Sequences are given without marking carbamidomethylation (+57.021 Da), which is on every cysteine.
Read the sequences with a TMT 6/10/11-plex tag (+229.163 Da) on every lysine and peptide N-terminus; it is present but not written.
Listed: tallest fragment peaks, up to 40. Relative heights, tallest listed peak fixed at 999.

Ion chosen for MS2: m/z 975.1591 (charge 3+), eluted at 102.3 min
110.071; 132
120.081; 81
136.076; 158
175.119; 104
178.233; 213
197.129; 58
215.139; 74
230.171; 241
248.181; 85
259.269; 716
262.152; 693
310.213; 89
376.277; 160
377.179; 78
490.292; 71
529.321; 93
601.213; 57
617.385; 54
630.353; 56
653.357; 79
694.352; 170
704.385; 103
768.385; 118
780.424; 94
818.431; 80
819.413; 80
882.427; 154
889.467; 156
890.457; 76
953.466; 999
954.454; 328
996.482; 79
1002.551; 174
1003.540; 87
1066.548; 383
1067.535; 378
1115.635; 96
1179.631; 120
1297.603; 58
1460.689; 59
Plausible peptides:
  M[Oxidation]LYDNALLLTAYTEAYQVTQNSR (good)
Precursor mass error: -2.8 ppm
Backbone bonds with an ion: 9 of 22
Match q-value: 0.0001
Protein's organism: Bacillus subtilis
Residues whose order the peaks leave open: M1-L2, L9-N21
Ions assigned: immonium Y (136.076), y1 (175.119), int. LT-H2O (197.129), int. LT (215.139), tag ion (230.171), y2 (262.152), b2 (490.292), b3 (653.357), b4-CH4SO (704.385), b4 (768.385), b5-CH4SO (818.431), b5 (882.427), b6-CH4SO (889.467), b6 (953.466), b7-CH4SO (1002.551), b7 (1066.548), b8-CH4SO (1115.635), b8 (1179.631)

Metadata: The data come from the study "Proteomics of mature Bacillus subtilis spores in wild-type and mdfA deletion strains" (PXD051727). Taxonomy: Bacillus subtilis PY79. Proteolysis: trypsin. Data were collected on Orbitrap Fusion.